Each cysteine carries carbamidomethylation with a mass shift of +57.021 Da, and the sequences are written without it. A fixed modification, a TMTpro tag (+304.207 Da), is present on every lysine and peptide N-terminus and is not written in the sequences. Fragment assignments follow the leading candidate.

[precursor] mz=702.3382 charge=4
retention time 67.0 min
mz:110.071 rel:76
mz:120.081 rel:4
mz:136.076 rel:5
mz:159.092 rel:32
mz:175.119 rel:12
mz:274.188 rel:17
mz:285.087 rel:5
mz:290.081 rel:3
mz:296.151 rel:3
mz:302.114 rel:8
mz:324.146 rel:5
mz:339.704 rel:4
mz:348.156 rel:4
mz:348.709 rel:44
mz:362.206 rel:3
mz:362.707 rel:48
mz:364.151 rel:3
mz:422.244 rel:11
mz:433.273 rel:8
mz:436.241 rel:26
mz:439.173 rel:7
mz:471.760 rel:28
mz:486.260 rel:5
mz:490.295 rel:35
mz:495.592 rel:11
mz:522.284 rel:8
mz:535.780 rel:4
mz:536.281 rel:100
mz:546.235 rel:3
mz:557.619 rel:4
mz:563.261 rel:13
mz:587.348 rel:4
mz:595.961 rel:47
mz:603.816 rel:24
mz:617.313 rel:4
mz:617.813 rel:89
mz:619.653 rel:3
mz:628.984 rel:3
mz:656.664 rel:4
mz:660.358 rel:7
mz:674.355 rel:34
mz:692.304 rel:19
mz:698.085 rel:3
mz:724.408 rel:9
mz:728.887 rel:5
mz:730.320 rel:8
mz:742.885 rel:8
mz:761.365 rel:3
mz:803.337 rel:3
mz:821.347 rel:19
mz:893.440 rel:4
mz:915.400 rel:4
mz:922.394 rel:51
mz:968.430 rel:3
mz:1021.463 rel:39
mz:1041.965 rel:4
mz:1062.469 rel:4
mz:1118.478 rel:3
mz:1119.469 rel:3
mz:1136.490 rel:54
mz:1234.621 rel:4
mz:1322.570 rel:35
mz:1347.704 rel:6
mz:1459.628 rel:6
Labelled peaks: 175.119 is y1 +R; 274.188 is y2 +V; 563.261 is y4 +CE; 692.304 is y5 +E; 821.347 is y6 +E; 922.394 is y7 +T; 1021.463 is y8 +V; 1136.490 is y9 +D; 1322.570 is y10 +W; 1459.628 is y11 +H; 730.320 is y11²⁺; 968.430 is y15²⁺; 1041.965 is y16²⁺ +F; 433.273 is b1 +Q; 490.295 is b2 +G; 587.348 is b3 +P; 724.408 is b4 +H; 362.707 is b4²⁺; 436.241 is b5²⁺ +F; 471.760 is b6²⁺ +A; 536.281 is b7²⁺ +E; 1234.621 is b8 +Y; 617.813 is b8²⁺; 1347.704 is b9 +L; 674.355 is b9²⁺; 742.885 is b10²⁺ +H; 495.592 is b10³⁺; 557.619 is b11³⁺ +W; 893.440 is b12²⁺ +D; 595.961 is b12³⁺; 628.984 is b13³⁺ +V; 546.235 is y4-NH3; 803.337 is y6-H2O; 1118.478 is y9-H2O; 1119.469 is y9-NH3; 698.085 is precursor-NH3⁴⁺; 290.081 is int(EC); 296.151 is int(HW-CO); 302.114 is int(WD); 324.146 is int(HW); 348.156 is int(FAE); 364.151 is int(AEY); 439.173 is int(HWD); 110.071 is Imm-H; 120.081 is Imm-F; 136.076 is Imm-Y; 159.092 is Imm-W
Candidate peptides:
#1 QGPHFAEYLHWDVTEECEVR	99%
Formula: C119[13C]7H181N31[15N]2O38S
Calculated mass: 2805.3142 Da
Share of listed intensity explained: 86%
Protein match: Myomesin 2 (Myom2, Q14BI5)
Location: 1128-1147
Protein's organism: Mus musculus
Precursor neutral mass: 2805.324 Da
Order taken from the database: C17-E18

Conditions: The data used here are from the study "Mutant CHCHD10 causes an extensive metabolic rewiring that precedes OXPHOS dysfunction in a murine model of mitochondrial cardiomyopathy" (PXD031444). This one is from Mus musculus. Sample conditions: material: heart. Enzymatic digestion was performed using trypsin. Instrument: Orbitrap Fusion Lumos (fragmentation by HCD).